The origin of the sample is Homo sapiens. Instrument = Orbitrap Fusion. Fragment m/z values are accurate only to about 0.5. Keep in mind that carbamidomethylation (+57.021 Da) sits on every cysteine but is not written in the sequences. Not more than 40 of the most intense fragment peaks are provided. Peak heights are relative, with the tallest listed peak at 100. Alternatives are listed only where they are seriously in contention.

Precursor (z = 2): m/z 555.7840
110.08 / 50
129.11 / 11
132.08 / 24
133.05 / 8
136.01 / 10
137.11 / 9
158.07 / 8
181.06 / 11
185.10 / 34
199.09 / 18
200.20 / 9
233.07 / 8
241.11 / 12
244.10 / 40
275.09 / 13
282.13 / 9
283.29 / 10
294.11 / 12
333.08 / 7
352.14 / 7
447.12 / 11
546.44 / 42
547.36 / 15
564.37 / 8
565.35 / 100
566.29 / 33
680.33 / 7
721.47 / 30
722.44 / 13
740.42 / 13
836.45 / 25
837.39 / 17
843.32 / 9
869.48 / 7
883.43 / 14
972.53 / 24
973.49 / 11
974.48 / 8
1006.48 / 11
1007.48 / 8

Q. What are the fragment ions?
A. 185.10 y1 | 275.09 b2 | 283.29 y5^2 | 333.08 y6^2 | 447.12 b4 | 546.44 p-H2O^2 | 565.35 y5 | 566.29 y5 isotope | 721.47 y7 | 722.44 y7 isotope | 836.45 y8 | 837.39 y8 isotope

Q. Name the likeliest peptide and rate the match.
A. NCDGVPALVR[Label:13C(6)15N(4)] (prob. 99%)

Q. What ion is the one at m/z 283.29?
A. The signal at m/z 283.29 corresponds to y5^2, namely the last 5 residues (PALVR), charge 2+.

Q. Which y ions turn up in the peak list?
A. y1, y5, y6, y7 and y8.